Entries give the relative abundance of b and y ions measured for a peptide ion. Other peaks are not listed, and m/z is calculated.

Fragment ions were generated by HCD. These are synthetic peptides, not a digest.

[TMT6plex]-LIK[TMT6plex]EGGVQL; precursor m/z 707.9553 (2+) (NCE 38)
132.102	40	y(1)
260.160	110	y(2)
343.254	569	b(1)
456.338	270	b(2)
471.823	400	b(4)^2
500.334	190	b(5)^2
528.845	869	b(6)^2
578.379	809	b(7)^2
642.408	999	b(8)^2
959.572	160	y(7)
1056.682	110	b(6)
1072.656	160	y(8)
1155.750	80	b(7)

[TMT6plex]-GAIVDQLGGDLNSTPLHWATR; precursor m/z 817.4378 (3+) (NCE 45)
175.119	210	y(1)
276.167	50	y(2)
287.192	120	b(1)
335.675	70	y(5)^2
347.204	120	y(3)
358.229	559	b(2)
440.743	10	y(7)^2
471.313	999	b(3)
533.283	250	y(4)
570.381	470	b(4)
670.342	130	y(5)
685.408	879	b(5)
783.426	50	y(6)
813.467	390	b(6)
880.479	210	y(7)
926.551	40	b(7)
981.526	30	y(8)
983.572	20	b(8)
1068.558	40	y(9)
1138.597	20	b(20)^2
1155.621	70	b(10)
1182.601	40	y(10)
1295.686	10	y(11)

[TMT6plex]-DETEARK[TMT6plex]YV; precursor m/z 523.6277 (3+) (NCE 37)
118.086	20	y(1)
281.150	60	y(2)
345.197	130	b(1)
397.758	10	y(4)^2
433.276	999	y(5)^2
466.238	60	b(6)^2
474.240	140	b(2)
497.798	10	y(6)^2
548.322	150	y(7)^2
575.287	150	b(3)
612.843	170	y(8)^2
638.407	110	y(3)
704.330	380	b(4)
775.367	30	b(5)
931.468	10	b(6)

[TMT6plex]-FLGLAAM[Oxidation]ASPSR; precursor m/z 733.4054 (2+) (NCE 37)
175.119	360	y(1)
262.151	10	y(2)
359.204	350	y(3)
377.239	999	b(1)
446.236	160	y(4)
490.323	460	b(2)
517.273	240	y(5)
547.344	460	b(3)
660.428	500	b(4)
664.308	20	y(6)
731.465	589	b(5)
735.345	30	y(7)
802.502	539	b(6)
806.383	50	y(8)
919.467	30	y(9)
949.538	70	b(7)
976.488	110	y(10)
1020.575	90	b(8)
1089.572	110	y(11)
1107.607	80	b(9)
1291.692	30	b(11)

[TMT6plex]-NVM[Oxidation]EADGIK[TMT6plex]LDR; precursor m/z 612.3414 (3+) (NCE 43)
175.119	909	y(1)
290.146	60	y(2)
344.213	529	b(1)
380.748	40	y(4)^2
403.230	60	y(3)
437.290	10	y(5)^2
443.282	340	b(2)
465.800	999	y(6)^2
523.314	30	y(7)^2
558.832	90	y(8)^2
590.317	30	b(3)
623.354	30	y(9)^2
719.360	20	b(4)
760.488	30	y(4)
930.593	60	y(6)
1045.620	20	y(7)
1116.657	20	y(8)
1245.700	10	y(9)